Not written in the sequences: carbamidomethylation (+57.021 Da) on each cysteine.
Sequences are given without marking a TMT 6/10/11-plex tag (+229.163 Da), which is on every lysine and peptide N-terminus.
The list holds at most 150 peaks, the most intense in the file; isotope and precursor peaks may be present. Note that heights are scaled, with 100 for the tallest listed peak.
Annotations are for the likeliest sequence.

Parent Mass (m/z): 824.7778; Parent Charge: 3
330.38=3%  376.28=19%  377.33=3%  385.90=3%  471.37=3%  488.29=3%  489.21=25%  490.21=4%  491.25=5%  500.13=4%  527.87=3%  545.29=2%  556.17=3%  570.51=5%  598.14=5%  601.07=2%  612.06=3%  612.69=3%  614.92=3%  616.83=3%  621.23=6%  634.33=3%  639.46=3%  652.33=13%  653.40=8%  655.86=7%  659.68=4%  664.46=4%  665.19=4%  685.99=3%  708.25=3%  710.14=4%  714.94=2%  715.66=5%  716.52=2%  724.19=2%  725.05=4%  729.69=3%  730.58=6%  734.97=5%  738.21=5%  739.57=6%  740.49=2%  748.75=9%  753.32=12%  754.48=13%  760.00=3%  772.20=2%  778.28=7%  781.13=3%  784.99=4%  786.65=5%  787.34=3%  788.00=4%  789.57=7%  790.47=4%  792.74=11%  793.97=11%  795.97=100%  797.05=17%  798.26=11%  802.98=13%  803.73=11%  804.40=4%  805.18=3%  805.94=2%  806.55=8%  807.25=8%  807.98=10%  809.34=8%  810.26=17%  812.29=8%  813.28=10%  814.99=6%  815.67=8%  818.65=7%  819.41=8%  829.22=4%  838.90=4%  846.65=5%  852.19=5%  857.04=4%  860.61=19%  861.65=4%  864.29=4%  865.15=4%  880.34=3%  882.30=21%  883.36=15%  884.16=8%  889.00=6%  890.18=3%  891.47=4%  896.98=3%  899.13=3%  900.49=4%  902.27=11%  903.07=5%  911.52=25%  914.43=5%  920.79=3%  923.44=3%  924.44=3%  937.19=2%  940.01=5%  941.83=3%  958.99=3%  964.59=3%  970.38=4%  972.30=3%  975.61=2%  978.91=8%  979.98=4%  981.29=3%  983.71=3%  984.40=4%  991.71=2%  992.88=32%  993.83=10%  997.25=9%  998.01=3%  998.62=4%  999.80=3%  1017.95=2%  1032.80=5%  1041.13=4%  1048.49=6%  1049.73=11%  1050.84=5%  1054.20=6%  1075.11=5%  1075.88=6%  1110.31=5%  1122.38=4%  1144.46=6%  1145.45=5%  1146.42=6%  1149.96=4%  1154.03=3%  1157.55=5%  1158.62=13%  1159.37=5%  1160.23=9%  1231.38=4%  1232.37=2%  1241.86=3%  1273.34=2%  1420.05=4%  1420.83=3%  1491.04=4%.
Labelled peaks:
m/z 376.28: y1
m/z 489.21: y2
m/z 652.33: y3
m/z 753.32: y4
m/z 882.30: y5
m/z 1144.46: y7
m/z 500.13: b2
m/z 812.29: b5
m/z 795.97: b12 2+
m/z 860.61: b13 2+
m/z 992.88: b15 2+
m/z 902.27: b14-NH3 2+ or b14-H2O 2+
m/z 377.33: y1 M+1
m/z 490.21: y2 M+1
m/z 1145.45: y7 M+1
Peptide matches:
1) RNPNTQLSTSFDETYIK: 0.99
PTMs: only the fixed ones
Elemental formula: C103[13C]8H176N26[15N]2O35
Theoretical neutral mass: 2471.3062 Da
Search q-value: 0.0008
Measured neutral mass: 2471.312 Da
Order not fixed by the main ion series: R1-N2, P3-T5, Q6-S10, F11-D12

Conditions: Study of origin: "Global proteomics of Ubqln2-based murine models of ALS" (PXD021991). The study's record names Homo sapiens and Mus musculus. Sample details: material: hippocampus; tmt channels: Ubqln2 knockout and wild type littermates mixed; method: TMT10-plex SPS-MS3, Orbitrap Fusion; fraction: 5. Proteins were cut into peptides with trypsin. The method of fragmentation was CID. Fragment m/z values are accurate only to about 0.5.